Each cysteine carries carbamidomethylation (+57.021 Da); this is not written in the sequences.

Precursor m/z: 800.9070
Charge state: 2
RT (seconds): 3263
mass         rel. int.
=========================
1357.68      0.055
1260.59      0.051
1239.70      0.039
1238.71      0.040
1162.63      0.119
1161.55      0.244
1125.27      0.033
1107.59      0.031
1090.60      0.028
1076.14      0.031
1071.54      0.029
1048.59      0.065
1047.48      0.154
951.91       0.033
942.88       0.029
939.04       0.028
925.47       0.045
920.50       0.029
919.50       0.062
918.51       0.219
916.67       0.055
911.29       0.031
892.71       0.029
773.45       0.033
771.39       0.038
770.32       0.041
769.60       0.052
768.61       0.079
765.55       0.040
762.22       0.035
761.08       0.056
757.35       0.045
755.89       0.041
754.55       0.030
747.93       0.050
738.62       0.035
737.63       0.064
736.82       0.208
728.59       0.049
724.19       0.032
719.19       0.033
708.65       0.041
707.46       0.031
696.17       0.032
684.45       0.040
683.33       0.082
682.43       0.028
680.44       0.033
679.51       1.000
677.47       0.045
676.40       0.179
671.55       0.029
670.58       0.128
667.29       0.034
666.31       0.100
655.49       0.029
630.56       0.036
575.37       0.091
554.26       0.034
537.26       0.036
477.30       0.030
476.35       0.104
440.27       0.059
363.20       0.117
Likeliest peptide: GADPVNEELTVLSEK [99%]
Modifications: none; Calculated mass: 1599.7992 Da; Intensity explained: 71%; Cleavages seen: 10 of 14; Source protein: Thioredoxin domain-containing protein (TCDM_05896, V5AXR3); Residues: 156-170; Order taken from the database: G1-A2, E8-L9, S13-K15
Peak identities:
363.20  y3
476.35  y4
575.37  y5
676.40  y6
918.51  y8
1047.48  y9
1161.55  y10
1260.59  y11
1357.68  y12
679.51  y12 2+
736.82  y13 2+
440.27  b5
554.26  b6
683.33  b7
925.47  b9
1238.71  b12
670.58  y12-H2O 2+
537.26  b6-NH3
666.31  b7-NH3
1107.59  b11-H2O
477.30  y4 iso1
667.29  b7-NH3 iso1
677.47  y6 iso1
684.45  b7 iso1
919.50  y8 iso1
1048.59  y9 iso1
1162.63  y10 iso1

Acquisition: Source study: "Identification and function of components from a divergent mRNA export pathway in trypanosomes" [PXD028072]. Sample source (organism): Trypanosoma cruzi Dm28c. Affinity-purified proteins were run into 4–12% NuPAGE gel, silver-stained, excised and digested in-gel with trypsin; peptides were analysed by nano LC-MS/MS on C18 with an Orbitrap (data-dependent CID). Conditions of this sample: strain: Dm28c; genotype: wild type. Proteolysis was carried out with trypsin. The measurements were made on LTQ Orbitrap XL ETD. Low-resolution MS/MS; allow 0.5 m/z on fragment masses.